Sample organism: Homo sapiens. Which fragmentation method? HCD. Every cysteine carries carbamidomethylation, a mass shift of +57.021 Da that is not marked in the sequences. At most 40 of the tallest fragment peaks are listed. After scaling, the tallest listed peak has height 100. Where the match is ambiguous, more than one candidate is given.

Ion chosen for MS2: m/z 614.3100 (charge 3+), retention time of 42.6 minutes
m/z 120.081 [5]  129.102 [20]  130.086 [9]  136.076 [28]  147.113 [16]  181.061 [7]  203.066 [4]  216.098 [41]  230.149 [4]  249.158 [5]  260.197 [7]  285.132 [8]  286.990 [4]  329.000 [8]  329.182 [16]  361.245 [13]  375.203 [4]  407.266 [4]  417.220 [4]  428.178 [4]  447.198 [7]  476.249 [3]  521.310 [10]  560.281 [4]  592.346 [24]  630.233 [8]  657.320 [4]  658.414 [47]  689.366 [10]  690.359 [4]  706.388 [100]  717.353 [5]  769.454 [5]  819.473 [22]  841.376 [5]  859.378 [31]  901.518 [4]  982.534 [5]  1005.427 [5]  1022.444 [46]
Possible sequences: {"KTPSQDSDYINANFIK": "99%"}
Elemental formula: C81H125N21O28
Theoretical neutral mass: 1839.9003 Da
Precursor mass error: +4.3 ppm
Bond coverage: 10 of 15
From protein: Tyrosine-protein phosphatase non-receptor type 12 (PTPN12, Q05209)
Position in protein: 80-95
Taxon: Homo sapiens
Order taken from the database: K1-T2, P3-D6, S7-D8
Assignments: 120.081 -> imm. F | 129.102 -> y1-H2O | 130.086 -> y1-NH3 | 136.076 -> imm. Y | 147.113 -> y1 | 203.066 -> int DS | 216.098 -> int SQ | 230.149 -> b2 | 260.197 -> y2 | 375.203 -> int NFI | 407.266 -> y3 | 428.178 -> int PSQD | 447.198 -> int NANF | 521.310 -> y4 | 592.346 -> y5 | 630.233 -> int PSQDSD | 657.320 -> b6 | 689.366 -> y6-NH3 | 706.388 -> y6 | 819.473 -> y7 | 841.376 -> b8-H2O | 859.378 -> b8 | 982.534 -> y8 | 1022.444 -> b9